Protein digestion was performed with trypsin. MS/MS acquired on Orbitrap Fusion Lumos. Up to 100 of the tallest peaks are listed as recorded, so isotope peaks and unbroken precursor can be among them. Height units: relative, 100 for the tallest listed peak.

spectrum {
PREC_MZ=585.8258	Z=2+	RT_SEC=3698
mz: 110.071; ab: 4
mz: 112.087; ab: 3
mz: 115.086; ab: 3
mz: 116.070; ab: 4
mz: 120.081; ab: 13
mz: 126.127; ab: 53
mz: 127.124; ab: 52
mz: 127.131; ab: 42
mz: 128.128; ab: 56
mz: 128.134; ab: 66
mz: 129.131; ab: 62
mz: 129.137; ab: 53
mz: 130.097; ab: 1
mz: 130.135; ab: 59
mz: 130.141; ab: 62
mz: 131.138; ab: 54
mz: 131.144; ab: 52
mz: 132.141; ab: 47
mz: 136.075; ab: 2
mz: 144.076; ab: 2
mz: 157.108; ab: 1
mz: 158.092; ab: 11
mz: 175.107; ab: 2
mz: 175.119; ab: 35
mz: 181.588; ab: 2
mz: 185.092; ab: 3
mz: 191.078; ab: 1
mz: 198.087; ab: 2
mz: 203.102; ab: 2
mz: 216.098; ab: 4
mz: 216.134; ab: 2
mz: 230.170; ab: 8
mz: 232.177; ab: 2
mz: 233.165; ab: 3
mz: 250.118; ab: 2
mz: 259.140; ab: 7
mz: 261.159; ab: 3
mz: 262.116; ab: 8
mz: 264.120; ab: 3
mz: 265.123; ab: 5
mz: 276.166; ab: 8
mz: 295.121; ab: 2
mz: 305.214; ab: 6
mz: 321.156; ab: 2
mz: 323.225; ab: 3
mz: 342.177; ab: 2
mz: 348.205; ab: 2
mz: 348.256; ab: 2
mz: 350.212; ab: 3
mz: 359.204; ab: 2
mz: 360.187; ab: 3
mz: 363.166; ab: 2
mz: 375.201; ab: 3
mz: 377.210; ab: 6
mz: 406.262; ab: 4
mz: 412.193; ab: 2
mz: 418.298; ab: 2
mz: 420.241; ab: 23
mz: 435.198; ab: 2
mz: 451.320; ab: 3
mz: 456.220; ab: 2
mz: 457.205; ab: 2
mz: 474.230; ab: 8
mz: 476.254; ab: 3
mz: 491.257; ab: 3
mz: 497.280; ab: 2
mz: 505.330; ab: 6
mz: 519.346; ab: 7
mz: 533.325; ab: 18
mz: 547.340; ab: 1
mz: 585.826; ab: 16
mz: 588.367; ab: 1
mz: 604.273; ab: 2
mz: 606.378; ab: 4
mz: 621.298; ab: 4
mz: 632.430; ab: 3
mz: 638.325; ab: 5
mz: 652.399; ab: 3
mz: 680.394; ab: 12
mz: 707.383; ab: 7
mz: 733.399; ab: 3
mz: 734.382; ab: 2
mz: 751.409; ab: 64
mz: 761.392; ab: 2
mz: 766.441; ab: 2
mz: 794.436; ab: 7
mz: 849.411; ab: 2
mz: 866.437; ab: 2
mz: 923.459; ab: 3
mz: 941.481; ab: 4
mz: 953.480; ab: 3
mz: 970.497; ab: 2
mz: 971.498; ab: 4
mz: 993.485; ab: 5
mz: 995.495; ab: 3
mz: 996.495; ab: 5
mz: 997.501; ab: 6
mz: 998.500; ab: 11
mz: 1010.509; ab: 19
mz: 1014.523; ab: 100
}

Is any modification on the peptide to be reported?
Modified: yes (a TMTpro tag on the N-terminus).

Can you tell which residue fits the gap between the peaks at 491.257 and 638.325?
gap=147.068; residue=phenylalanine (F); residue mass=147.068

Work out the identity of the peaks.
| m/z | ion |
|---|---|
| 112.087 | immonium R-NH3 |
| 120.081 | immonium F |
| 126.127 | tag reporter |
| 127.124 | tag reporter |
| 127.131 | tag reporter |
| 128.128 | tag reporter |
| 128.134 | tag reporter |
| 129.131 | tag reporter |
| 129.137 | tag reporter |
| 130.135 | tag reporter |
| 130.141 | tag reporter |
| 131.138 | tag reporter |
| 131.144 | tag reporter |
| 132.141 | tag reporter |
| 157.108 | y1-H2O |
| 158.092 | y1-NH3 |
| 175.107 | int. TT-CO |
| 175.119 | y1 |
| 185.092 | int. TT-H2O |
| 198.087 | int. NT-H2O |
| 203.102 | int. TT |
| 216.098 | int. NT |
| 233.165 | int. IF-CO |
| 259.140 | y2-NH3 |
| 261.159 | int. IF |
| 262.116 | int. FN |
| 276.166 | y2 |
| 305.214 | cleaved tag |
| 359.204 | y3-H2O |
| 360.187 | y3-NH3 |
| 363.166 | int. FNT |
| 375.201 | int. IFN |
| 377.210 | y3 |
| 420.241 | b1 |
| 474.230 | y4-NH3 |
| 491.257 | y4 |
| 505.330 | a2 |
| 533.325 | b2 |
| 585.826 | p++ |
| 621.298 | y5-NH3 |
| 638.325 | y5 |
| 652.399 | a3 |
| 680.394 | b3 |
| 733.399 | y6-H2O |
| 734.382 | y6-NH3 |
| 751.409 | y6 |
| 766.441 | a4 |
| 794.436 | b4 |

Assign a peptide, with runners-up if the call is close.
[+304.2071]-DIFNTTR 99%

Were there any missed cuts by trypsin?
Missed cleavages: none.

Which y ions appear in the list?
y1, y2, y3, y4, y5 and y6.

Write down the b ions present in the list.
b1, b2, b3 and b4.